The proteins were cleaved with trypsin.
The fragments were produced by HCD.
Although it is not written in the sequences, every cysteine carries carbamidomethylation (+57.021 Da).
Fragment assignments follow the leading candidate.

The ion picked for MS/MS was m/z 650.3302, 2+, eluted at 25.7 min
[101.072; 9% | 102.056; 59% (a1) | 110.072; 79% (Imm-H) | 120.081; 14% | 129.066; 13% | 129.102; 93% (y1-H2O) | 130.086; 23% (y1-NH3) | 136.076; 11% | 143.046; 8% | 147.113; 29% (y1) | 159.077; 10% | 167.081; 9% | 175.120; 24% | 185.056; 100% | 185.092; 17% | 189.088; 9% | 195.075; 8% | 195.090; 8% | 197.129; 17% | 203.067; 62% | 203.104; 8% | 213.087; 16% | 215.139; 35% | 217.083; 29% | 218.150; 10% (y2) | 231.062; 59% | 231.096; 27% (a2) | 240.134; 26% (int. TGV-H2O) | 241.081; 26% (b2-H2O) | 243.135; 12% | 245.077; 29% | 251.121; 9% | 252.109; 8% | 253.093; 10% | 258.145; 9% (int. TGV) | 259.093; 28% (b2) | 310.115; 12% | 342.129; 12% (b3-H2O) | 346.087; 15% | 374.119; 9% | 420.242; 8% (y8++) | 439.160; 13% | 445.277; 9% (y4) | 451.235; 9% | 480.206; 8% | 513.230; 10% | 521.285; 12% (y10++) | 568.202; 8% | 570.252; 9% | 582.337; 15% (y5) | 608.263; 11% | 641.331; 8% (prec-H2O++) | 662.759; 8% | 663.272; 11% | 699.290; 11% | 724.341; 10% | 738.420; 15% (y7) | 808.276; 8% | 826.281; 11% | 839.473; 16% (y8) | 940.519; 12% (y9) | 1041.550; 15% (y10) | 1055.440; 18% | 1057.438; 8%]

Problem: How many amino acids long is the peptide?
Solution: Its length is 12 residues.

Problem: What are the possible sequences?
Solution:
1) EETTTGVHNLAK: 0.99

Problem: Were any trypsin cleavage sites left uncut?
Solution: None.

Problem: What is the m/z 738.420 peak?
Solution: m/z 738.420 is identified as y7, representing the last 7 residues (GVHNLAK), charge 1+.

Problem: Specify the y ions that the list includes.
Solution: y1, y2, y4, y5, y7, y8, y9 and y10.